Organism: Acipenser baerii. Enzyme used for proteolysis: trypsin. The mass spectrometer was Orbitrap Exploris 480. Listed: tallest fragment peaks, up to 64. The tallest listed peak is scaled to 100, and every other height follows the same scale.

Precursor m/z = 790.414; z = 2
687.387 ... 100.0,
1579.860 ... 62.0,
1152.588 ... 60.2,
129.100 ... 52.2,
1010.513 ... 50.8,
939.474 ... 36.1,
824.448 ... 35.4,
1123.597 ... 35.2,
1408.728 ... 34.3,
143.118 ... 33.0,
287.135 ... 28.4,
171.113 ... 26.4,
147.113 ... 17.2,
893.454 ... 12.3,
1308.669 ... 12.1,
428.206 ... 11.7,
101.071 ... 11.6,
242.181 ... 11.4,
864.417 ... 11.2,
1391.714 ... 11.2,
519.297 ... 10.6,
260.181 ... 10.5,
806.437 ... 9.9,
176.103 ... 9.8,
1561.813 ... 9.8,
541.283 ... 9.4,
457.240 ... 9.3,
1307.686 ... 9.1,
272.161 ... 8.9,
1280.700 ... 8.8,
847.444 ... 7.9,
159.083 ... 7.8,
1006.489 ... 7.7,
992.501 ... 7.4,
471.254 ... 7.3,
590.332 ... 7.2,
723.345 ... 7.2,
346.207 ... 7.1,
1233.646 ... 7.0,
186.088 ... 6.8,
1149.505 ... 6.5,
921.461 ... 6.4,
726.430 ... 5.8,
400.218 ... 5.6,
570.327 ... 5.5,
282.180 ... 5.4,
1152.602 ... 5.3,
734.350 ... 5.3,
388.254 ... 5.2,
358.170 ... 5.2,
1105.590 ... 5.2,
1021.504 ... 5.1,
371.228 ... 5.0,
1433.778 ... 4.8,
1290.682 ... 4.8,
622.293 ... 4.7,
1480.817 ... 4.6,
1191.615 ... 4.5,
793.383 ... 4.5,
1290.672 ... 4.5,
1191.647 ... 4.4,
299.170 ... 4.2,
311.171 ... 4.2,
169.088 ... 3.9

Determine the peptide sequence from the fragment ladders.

The precursor has m/z 790.414 and charge 2+, which gives a neutral mass of 1578.813 Da.

From a start of water plus a proton (19.018), the y ions read from the C-terminal end:
y1 147.113: +128.095 = K
y3 388.254: +241.141 = a mass that would fit L/I + Q
y4 519.297: +131.043 = M
y5 590.332: +71.035 = A
y6 687.387: +97.055 = P
y7 824.448: +137.061 = H
y8 939.474: +115.026 = a gap consistent with D
y9 1010.513: +71.039 = A
y10 1123.597: +113.084 = L/I
y12 1308.669: +185.072 = a mass that would fit A + N, or G + Q
From the final y ion to the full peptide (MH+): 271.15 = residues not identified by this step

b series from the N-terminal end, starting value H+ (1.007):
b2 171.113: +170.106 = a mass that would fit A + V, or G + L/I
b3 272.161: +101.048 = T
b5 457.240: +185.079 = a mass that would fit A + N, or G + Q
b6 570.327: +113.087 = L/I
b 893.454: +323.127 = a mass that would fit H + W

Together the steps give [170.106 Da]T[185.079 Da]LA[115.026 Da]HPAM[241.141 Da]K, with each open stretch written as its mass. Each L may be isoleucine.

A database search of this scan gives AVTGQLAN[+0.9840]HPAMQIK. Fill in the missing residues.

AV accounts for the 170.106 gap (calc. 170.106).
GQ accounts for the 185.079 gap (calc. 185.080).
N[+0.9840] accounts for the 115.026 gap (calc. 115.027).
QI accounts for the 241.141 gap (calc. 241.143).
Total: 1578.819 Da calculated, 1578.813 Da from the precursor.

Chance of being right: 0.99
Annotation: imm. Q = 101.071, a_2 = 143.118, y_1 = 147.113, b_2 = 171.113, int. GQ = 186.088, b_3 = 272.161, int. TGQ = 287.135, int. GQL = 299.170, b_4-H2O = 311.171, y_3-NH3 = 371.228, y_3 = 388.254, int. TGQL = 400.218, b_5 = 457.240, y_4 = 519.297, int. PAMQI = 541.283, b_6 = 570.327, y_5 = 590.332, y_6 = 687.387, y_7 = 824.448, b_9 = 893.454, y_8 = 939.474, y_9 = 1010.513, y_10 = 1123.597, y_12 = 1308.669, y_13-H2O = 1391.714